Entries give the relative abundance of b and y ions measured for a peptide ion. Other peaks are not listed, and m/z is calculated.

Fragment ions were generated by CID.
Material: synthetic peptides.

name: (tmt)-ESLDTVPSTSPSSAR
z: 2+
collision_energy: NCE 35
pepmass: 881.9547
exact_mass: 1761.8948
mz_array: [359.213,446.245,517.273,559.329,602.794,604.305,674.356,705.353,775.404,792.385,874.472,889.437,971.525,988.506,1058.557,1089.553,1159.604,1204.580,1246.636,1317.664,1404.697,1588.790]
intensity_array: [10,11,7,11,2,6,100,4,48,5,7,61,2,15,2,88,3,17,5,7,14,3]
label: ["b(1)","b(2)","y(5)","b(3)","y(12)++","y(6)","b(4)","y(7)","b(5)","y(8)","b(6)","y(9)","b(7)","y(10)","b(8)","y(11)","b(9)","y(12)","b(10)","y(13)","y(14)","b(14)"]

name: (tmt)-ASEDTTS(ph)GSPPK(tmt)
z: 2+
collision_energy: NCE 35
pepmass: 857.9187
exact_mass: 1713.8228
mz_array: [301.207,376.276,388.239,441.220,473.328,491.744,517.282,542.268,570.381,599.781,632.309,657.413,664.303,714.435,733.357,834.404,881.433,1001.403,1058.424,1083.528,1145.456,1198.555,1242.509,1339.562,1414.630]
intensity_array: [5,53,3,3,49,2,14,8,100,7,42,14,3,43,14,14,5,2,4,11,12,2,2,2,2]
label: ["b(1)","y(1)","b(2)","y(6)++","y(2)","y(7)++","b(3)","y(8)++","y(3)","y(9)++","b(4)","y(4)","y(10)++","y(5)","b(5)","b(6)","y(6)","b(7)","b(8)","y(8)","b(9)","y(9)","b(10)","b(11)","y(11)"]

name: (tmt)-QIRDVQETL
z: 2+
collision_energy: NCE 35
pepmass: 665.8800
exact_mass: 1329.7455
mz_array: [233.150,358.229,362.192,371.724,421.258,471.313,485.288,490.251,549.809,589.319,600.333,627.414,742.441,841.509,860.447,969.568,973.531,1098.610,1199.658]
intensity_array: [4,9,1,50,4,9,26,1,100,5,86,4,34,7,5,12,10,11,1]
label: ["y(2)","b(1)","y(3)","b(4)++","b(5)++","b(2)","b(6)++","y(4)","b(7)++","y(5)","b(8)++","b(3)","b(4)","b(5)","y(7)","b(6)","y(8)","b(7)","b(8)"]

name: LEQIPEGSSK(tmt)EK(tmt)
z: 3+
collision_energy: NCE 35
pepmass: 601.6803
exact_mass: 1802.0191
mz_array: [243.134,371.193,475.308,484.277,505.318,547.335,581.329,649.861,660.382,716.924,780.953]
intensity_array: [2,11,1,10,1,2,1,1,100,8,7]
label: ["b(2)","b(3)","y(4)++","b(4)","y(2)","y(6)++","b(5)","b(10)++","y(8)++","y(9)++","y(10)++"]